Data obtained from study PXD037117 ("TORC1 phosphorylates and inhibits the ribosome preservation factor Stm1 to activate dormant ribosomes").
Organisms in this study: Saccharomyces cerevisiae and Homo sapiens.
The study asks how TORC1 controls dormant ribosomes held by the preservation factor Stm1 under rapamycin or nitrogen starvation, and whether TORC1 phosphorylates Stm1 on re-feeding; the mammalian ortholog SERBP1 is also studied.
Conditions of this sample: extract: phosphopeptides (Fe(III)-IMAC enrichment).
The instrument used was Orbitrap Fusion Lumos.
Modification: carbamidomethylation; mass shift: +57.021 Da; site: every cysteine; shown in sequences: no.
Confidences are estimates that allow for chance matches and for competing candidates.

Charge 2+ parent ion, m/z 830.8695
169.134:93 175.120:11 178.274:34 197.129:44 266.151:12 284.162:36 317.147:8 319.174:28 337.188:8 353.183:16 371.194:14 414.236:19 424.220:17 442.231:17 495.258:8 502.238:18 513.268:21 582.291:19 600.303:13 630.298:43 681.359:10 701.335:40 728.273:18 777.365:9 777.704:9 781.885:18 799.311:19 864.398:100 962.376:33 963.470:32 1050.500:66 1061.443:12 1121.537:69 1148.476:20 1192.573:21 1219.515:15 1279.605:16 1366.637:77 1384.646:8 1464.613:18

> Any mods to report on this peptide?
Yes. To be listed: phosphorylation on S15.

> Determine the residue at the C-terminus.
Residue: arginine (R).

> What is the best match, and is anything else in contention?
PVSSAASVYAGAGGS[+79.9663]GSR, 85%; PVSSAASVYAGAGGSGS[+79.9663]R, 10%
Localization is not certain.

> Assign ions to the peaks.
175.120 (y1); 319.174 (y3); 728.273 (y8); 799.311 (y9); 962.376 (y10); 1061.443 (y11); 1148.476 (y12); 1219.515 (y13); 1464.613 (y16); 197.129 (b2); 284.162 (b3); 371.194 (b4); 442.231 (b5); 513.268 (b6); 600.303 (b7); 502.238 (y6-H3PO4); 630.298 (y8-H3PO4); 701.335 (y9-H3PO4); 864.398 (y10-H3PO4); 963.470 (y11-H3PO4); 1050.500 (y12-H3PO4); 1121.537 (y13-H3PO4); 1192.573 (y14-H3PO4); 1279.605 (y15-H3PO4); 1366.637 (y16-H3PO4); 266.151 (b3-H2O); 353.183 (b4-H2O); 424.220 (b5-H2O); 495.258 (b6-H2O); 582.291 (b7-H2O); 681.359 (b8-H2O); 169.134 (a2); 414.236 (a5); 781.885 (parent-H3PO4 2+); 317.147 (internal SSAA)

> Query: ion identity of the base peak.
That's y10-H3PO4 at m/z 864.398, in other words the last 10 residues (YAGAGGSGSR), charge 1+ after loss of phosphoric acid.

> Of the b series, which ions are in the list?
b2, b3, b4, b5, b6 and b7.

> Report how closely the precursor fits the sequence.
Theoretical m/z 830.8700; mass error -0.6 ppm.